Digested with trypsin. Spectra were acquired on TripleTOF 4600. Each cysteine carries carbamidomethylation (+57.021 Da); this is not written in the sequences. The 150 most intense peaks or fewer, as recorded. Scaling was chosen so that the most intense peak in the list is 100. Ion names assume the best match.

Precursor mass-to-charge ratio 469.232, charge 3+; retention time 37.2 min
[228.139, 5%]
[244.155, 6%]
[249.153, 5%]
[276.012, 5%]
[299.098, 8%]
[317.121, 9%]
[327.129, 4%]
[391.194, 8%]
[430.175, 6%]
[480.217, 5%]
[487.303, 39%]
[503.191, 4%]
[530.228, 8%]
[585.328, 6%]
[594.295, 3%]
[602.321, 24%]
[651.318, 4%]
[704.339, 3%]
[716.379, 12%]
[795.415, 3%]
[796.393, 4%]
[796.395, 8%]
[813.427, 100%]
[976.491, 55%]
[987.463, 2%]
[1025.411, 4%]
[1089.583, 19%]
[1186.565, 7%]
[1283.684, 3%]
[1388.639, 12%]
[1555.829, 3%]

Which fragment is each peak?
y4 = 487.303, y4^2 = 244.155, y6 = 716.379, y7 = 813.427, y8 = 976.491, y9 = 1089.583, y7-18 = 795.415, y7-17 = 796.395, b3-18 = 299.098

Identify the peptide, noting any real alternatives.
DSNLYPNDPSKR, probability 99%

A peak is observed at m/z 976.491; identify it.
The annotation at m/z 976.491 is y8, which stands for the last 8 residues (YPNDPSKR), charge 1+.

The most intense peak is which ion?
The ion y7 accounts for m/z 813.427: the last 7 residues (PNDPSKR), charge 1+.

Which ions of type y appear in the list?
y4, y6, y7, y8 and y9.

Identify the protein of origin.
Large ribosomal subunit protein bL28m (mrpl28, Q68EV6), residues 173 to 184 (not unique: other genes encoding it, 1).